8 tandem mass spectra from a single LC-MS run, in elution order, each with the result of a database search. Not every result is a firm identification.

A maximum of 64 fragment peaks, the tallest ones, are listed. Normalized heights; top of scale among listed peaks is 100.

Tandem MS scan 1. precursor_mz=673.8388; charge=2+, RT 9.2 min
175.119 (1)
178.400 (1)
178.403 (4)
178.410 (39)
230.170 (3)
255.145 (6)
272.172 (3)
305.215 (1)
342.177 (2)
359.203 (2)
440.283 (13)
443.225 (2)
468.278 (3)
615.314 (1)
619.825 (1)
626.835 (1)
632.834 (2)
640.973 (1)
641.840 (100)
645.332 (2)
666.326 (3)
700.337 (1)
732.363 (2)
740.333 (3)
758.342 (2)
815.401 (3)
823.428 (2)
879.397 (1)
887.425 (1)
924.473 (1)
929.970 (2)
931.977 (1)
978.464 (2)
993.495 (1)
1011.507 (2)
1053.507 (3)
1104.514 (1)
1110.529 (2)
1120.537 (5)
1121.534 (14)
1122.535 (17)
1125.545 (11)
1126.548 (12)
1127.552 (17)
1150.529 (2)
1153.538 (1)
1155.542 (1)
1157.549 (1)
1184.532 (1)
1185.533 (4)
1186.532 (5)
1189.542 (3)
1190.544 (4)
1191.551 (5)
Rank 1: (tmtpro)-YM(ox)SGQTSPR
Certainty: strong, 90%
Mass error: +0.7 ppm
Explained intensity: 46%
Explained peaks: 175.12 = y1; 272.17 = y2; 359.20 = y3; 645.33 = y6; 732.36 = y7; 879.40 = y8; 468.28 = b1; 615.31 = b2; 887.43 = b5; 255.15 = y2-NH3; 342.18 = y3-NH3; 443.23 = y4-NH3; 815.40 = y8-CH4SO; 823.43 = b5-CH4SO; 924.47 = b6-CH4SO; 1011.51 = b7-CH4SO; 440.28 = a1; 641.84 = parent-CH4SO^2; 305.22 = whole tag

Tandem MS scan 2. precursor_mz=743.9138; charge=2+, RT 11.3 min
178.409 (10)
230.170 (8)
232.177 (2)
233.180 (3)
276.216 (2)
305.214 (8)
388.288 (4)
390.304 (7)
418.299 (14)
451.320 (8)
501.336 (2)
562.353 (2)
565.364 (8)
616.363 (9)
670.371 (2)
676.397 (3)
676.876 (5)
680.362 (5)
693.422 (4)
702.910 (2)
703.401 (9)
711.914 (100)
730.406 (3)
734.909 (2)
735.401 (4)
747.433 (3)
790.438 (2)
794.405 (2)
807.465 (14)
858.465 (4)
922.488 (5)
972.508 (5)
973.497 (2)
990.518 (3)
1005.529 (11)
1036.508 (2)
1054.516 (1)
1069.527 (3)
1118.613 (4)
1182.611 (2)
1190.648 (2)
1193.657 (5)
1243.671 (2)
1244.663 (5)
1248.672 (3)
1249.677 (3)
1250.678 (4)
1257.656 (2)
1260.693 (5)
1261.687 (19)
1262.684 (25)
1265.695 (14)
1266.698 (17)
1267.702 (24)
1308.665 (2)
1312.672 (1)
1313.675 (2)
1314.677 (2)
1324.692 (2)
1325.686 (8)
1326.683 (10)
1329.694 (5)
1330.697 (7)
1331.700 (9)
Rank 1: (tmtpro)-LM(ox)DNQNK(tmtpro)
Certainty: very strong, 99%
Mass error: +1.6 ppm
Explained intensity: 48%
Explained peaks: 451.32 = y1; 565.36 = y2; 693.42 = y3; 807.47 = y4; 922.49 = y5; 1069.53 = y6; 418.30 = b1; 680.36 = b3; 794.41 = b4; 1036.51 = b6; 676.40 = y3-NH3; 790.44 = y4-NH3; 1005.53 = y6-CH4SO; 501.34 = b2-CH4SO; 616.36 = b3-CH4SO; 730.41 = b4-CH4SO; 858.47 = b5-CH4SO; 972.51 = b6-CH4SO; 390.30 = a1; 711.91 = parent-CH4SO^2; 734.91 = parent-H2O^2; 735.40 = parent-NH3^2; 305.21 = whole tag

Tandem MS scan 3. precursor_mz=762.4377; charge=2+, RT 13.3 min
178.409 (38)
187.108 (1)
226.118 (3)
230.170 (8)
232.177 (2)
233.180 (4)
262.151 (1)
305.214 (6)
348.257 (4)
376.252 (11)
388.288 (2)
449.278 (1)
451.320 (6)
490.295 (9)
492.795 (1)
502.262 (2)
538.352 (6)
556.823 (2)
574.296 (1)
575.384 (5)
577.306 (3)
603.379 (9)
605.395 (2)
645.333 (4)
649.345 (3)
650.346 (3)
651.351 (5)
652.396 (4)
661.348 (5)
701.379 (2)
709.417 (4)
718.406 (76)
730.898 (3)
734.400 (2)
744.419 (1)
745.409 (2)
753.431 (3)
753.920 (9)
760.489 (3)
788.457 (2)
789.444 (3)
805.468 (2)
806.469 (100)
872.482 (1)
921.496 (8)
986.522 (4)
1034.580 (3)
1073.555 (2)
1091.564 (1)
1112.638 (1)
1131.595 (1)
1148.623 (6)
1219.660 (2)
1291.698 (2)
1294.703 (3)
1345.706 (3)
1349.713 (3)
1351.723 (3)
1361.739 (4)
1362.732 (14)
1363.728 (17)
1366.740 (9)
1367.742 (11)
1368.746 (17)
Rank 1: (tmtpro)-ANLDPGNSK(tmtpro)
Certainty: very strong, 99%
Mass error: +0.5 ppm
Explained intensity: 59%
Explained peaks: 451.32 = y1; 538.35 = y2; 652.40 = y3; 709.42 = y4; 806.47 = y5; 921.50 = y6; 1034.58 = y7; 1148.62 = y8; 376.25 = b1; 490.30 = b2; 603.38 = b3; 718.41 = b4; 872.48 = b6; 986.52 = b7; 1073.56 = b8; 788.46 = y5-H2O; 789.44 = y5-NH3; 1131.60 = y8-NH3; 701.38 = b4-NH3; 348.26 = a1; 575.38 = a3; 753.43 = parent-H2O^2; 753.92 = parent-NH3^2; 305.21 = whole tag

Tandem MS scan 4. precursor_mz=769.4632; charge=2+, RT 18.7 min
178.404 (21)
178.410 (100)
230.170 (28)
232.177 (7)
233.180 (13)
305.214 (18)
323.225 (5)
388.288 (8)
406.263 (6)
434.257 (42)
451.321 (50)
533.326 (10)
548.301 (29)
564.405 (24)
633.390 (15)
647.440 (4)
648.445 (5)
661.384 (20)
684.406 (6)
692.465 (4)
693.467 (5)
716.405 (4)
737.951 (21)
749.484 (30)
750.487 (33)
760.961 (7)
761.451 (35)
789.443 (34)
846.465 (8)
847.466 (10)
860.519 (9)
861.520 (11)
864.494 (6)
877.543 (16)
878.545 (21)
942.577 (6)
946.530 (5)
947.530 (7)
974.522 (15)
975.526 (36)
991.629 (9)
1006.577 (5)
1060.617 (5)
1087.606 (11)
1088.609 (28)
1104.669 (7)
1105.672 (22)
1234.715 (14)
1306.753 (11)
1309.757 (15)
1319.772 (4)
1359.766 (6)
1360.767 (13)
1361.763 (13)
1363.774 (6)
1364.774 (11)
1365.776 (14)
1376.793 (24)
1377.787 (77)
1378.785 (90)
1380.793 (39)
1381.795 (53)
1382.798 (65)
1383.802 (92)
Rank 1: (tmtpro)-ENIQGQLK(tmtpro)
Certainty: very strong, 99%
Mass error: -0.2 ppm
Explained intensity: 28%
Explained peaks: 451.32 = y1; 564.41 = y2; 692.47 = y3; 749.48 = y4; 877.54 = y5; 1104.67 = y7; 434.26 = b1; 548.30 = b2; 661.38 = b3; 789.44 = b4; 846.47 = b5; 974.52 = b6; 1087.61 = b7; 860.52 = y5-NH3; 406.26 = a1; 633.39 = a3; 761.45 = a4; 946.53 = a6; 305.21 = whole tag

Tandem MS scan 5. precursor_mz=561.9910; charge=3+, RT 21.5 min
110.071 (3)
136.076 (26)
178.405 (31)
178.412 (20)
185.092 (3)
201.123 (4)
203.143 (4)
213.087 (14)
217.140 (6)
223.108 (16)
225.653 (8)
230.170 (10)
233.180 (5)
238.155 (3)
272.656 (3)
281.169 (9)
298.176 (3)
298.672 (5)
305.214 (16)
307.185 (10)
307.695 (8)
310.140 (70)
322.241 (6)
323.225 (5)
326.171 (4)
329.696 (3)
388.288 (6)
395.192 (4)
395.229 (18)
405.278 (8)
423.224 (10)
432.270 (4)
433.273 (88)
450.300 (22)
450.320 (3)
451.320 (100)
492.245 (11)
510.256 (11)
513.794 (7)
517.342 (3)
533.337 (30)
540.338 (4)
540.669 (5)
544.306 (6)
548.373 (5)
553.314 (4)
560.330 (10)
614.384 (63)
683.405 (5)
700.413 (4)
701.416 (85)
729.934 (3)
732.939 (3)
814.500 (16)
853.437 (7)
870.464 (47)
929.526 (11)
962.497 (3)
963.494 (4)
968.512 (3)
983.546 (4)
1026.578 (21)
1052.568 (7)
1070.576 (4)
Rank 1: (tmtpro)-QQPPDISYK(tmtpro)
Certainty: very strong, 99%
Mass error: +1.4 ppm
Explained intensity: 72%
Explained peaks: 451.32 = y1; 614.38 = y2; 307.70 = y2^2; 701.42 = y3; 814.50 = y4; 929.53 = y5; 1026.58 = y6; 513.79 = y6^2; 433.27 = b1; 870.46 = b5; 983.55 = b6; 1070.58 = b7; 683.41 = y3-H2O; 553.31 = y7-H2O^2; 544.31 = b2-NH3; 853.44 = b5-NH3; 1052.57 = b7-H2O; 405.28 = a1; 533.34 = a2; 185.09 = internal PD-CO; 201.12 = internal IS; 213.09 = internal PD; 310.14 = internal PPD; 326.17 = internal PDI; 423.22 = internal PPDI; 510.26 = internal PPDIS; 136.08 = Y immonium; 305.21 = whole tag

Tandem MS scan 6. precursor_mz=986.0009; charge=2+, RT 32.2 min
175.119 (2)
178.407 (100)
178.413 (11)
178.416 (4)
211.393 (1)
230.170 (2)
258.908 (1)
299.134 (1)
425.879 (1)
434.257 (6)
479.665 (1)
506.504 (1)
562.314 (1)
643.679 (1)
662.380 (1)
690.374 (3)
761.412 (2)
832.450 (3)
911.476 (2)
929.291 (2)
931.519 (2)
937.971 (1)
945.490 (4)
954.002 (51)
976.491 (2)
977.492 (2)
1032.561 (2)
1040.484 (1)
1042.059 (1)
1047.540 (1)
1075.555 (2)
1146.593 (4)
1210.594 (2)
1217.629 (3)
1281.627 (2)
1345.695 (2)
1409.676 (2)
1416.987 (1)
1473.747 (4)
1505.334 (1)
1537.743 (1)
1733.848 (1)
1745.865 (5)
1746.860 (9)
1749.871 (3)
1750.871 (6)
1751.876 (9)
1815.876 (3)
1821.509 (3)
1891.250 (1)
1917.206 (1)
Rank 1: (tmtpro)-EQQAAVTSSIM(ox)QAMR
Certainty: weak, 50%
Next best: (tmtpro)-EQQAAVTSSIMQAM(ox)R - weak, 40%
Explained peaks under the best match: 175.12 = y1; 1040.48 = y9; 1210.59 = y11; 1281.63 = y12; 1409.68 = y13; 1537.74 = y14; 434.26 = b1; 562.31 = b2; 690.37 = b3; 761.41 = b4; 832.45 = b5; 931.52 = b6; 1032.56 = b7; 976.49 = y9-CH4SO; 1075.56 = y10-CH4SO; 1146.59 = y11-CH4SO; 1217.63 = y12-CH4SO; 1345.70 = y13-CH4SO; 1473.75 = y14-CH4SO; 662.38 = a3; 954.00 = parent-CH4SO^2; 977.49 = parent-NH3^2

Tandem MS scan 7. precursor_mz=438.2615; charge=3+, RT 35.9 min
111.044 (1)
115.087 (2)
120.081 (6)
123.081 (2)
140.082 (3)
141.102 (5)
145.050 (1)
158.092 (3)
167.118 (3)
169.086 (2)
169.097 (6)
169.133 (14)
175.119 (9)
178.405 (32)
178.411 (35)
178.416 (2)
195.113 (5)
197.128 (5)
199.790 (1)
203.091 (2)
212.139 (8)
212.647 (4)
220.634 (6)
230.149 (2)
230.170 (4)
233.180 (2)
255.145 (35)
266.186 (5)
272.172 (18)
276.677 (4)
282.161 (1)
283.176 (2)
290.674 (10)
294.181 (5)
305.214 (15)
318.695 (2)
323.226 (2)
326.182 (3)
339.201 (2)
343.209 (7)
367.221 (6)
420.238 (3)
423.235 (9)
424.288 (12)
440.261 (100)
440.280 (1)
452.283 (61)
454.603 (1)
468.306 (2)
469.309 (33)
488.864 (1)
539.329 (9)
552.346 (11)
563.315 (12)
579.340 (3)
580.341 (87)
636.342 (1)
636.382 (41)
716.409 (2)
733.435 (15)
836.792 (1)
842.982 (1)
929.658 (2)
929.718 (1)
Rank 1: (tmtpro)-FQPPVPAPR
Certainty: very strong, 99%
Mass error: +0.2 ppm
Explained intensity: 74%
Explained peaks: 175.12 = y1; 272.17 = y2; 343.21 = y3; 440.26 = y4; 220.63 = y4^2; 539.33 = y5; 636.38 = y6; 318.70 = y6^2; 733.44 = y7; 367.22 = y7^2; 452.28 = b1; 580.34 = b2; 158.09 = y1-NH3; 255.15 = y2-NH3; 326.18 = y3-NH3; 423.24 = y4-NH3; 716.41 = y7-NH3; 563.32 = b2-NH3; 424.29 = a1; 552.35 = a2; 141.10 = internal PA-CO; 167.12 = internal PP-CO; 169.10 = internal PA; 169.13 = internal PV-CO; 195.11 = internal PP; 197.13 = internal PV; 294.18 = internal PPV; 120.08 = F immonium; 305.21 = whole tag

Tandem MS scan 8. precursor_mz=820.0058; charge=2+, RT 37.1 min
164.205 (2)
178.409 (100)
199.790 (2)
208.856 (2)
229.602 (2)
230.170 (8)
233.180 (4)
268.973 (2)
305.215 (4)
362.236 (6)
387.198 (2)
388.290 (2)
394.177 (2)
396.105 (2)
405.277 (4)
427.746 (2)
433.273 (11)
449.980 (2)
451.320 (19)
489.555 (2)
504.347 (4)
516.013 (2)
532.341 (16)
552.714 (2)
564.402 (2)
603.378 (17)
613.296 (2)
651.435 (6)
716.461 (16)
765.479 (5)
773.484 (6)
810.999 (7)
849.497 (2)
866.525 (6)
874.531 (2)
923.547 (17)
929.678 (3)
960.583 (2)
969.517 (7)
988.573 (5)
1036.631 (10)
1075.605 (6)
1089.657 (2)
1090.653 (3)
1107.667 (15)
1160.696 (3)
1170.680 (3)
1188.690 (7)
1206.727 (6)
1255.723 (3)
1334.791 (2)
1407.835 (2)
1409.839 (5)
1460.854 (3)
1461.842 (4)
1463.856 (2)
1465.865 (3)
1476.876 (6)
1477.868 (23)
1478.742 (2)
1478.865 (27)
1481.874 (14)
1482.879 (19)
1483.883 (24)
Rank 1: (tmtpro)-GAVALGTNSLK(tmtpro)
Certainty: very strong, 99%
Mass error: +0.5 ppm
Explained intensity: 42%
Explained peaks: 451.32 = y1; 564.40 = y2; 651.44 = y3; 765.48 = y4; 866.53 = y5; 923.55 = y6; 1036.63 = y7; 1107.67 = y8; 1206.73 = y9; 362.24 = b1; 433.27 = b2; 532.34 = b3; 603.38 = b4; 716.46 = b5; 773.48 = b6; 874.53 = b7; 988.57 = b8; 1075.61 = b9; 1188.69 = b10; 849.50 = y5-NH3; 1089.66 = y8-H2O; 1170.68 = b10-H2O; 405.28 = a2; 504.35 = a3; 960.58 = a8; 1160.70 = a10; 811.00 = parent-H2O^2; 305.22 = whole tag

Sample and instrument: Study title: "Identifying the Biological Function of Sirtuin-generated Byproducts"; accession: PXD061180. Taxon: Homo sapiens. Sample details: strain: HCT116; material: cell lysate; extract: soluble fraction after 48-58 °C heat gradient; multiplexed treatments: water control, O-acetyl-ADP-ribose, ADP-ribose, nicotinamide, NAD, AMP (1 mM each). Proteolytic enzyme: trypsin. Fragmentation was carried out by HCD, with Orbitrap Fusion Lumos as the instrument.